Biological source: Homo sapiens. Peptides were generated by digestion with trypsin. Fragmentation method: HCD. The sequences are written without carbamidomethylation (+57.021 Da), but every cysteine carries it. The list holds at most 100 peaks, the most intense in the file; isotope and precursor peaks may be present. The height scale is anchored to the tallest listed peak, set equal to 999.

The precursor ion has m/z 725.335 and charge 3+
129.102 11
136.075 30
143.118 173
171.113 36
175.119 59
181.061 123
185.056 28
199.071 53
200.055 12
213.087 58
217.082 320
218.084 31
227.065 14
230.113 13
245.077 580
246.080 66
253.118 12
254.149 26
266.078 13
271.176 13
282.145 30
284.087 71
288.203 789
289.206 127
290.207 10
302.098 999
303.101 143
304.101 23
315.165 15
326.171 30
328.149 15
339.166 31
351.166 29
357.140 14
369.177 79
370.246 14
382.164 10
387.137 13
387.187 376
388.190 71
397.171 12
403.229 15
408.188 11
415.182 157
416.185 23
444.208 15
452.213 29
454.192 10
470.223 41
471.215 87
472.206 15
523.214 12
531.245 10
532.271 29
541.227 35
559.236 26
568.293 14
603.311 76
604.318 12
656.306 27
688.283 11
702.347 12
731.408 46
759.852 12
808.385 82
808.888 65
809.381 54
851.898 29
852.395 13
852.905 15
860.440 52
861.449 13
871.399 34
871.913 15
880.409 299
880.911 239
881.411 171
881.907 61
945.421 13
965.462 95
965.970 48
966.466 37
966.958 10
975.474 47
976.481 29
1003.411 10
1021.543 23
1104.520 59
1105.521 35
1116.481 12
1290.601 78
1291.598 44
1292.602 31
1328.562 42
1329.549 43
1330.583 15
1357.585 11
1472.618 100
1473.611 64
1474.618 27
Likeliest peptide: DEGIGSPDIWEDEKAEDLR (confidence 99%)
Formula: C92H140N24O37 | Calculated mass: 2172.9811 Da | Intensity explained: 83% | Backbone bonds with an ion: 17 of 18 | Protein's organism: Homo sapiens | Measured neutral mass: 2172.983 Da | Residues the ladder does not order: D1-E2
Peak labels:
ion	m/z
internal GI-CO	143.118
internal GI	171.113
y1	175.119
internal PD	213.087
a2	217.082
a2 isotope	218.084
b2-H2O	227.065
b2	245.077
b2 isotope	246.080
y2-NH3	271.176
b3-H2O	284.087
y2	288.203
y2 isotope	289.206
y2 2nd isotope	290.207
b3	302.098
b3 isotope	303.101
b3 2nd isotope	304.101
internal GIGS	315.165
internal PDI	326.171
internal GSPD	357.140
a4	387.187
a4 isotope	388.190
b4-H2O	397.171
y3	403.229
b4	415.182
b4 isotope	416.185
a5	444.208
b5-H2O	454.192
b5	472.206
y4	532.271
b6-H2O	541.227
b6	559.236
y5	603.311
y5 isotope	604.318
y11 2+	702.347
y6	731.408
y12 2+	759.852
y13 2+	808.385
y13 2+ isotope	808.888
y14 2+	851.898
y14 2+ isotope	852.395
y7	860.440
y7 isotope	861.449
y15-H2O 2+	871.399
y15 2+	880.409
y15 2+ isotope	880.911
y15 2+ 2nd isotope	881.411
y15 2+ 3rd isotope	881.907
y17 2+	965.462
y17 2+ isotope	965.970
y17 2+ 2nd isotope	966.466
y8	975.474
y8 isotope	976.481
y9	1104.520
y9 isotope	1105.521
y10	1290.601
y10 isotope	1291.598
y10 2nd isotope	1292.602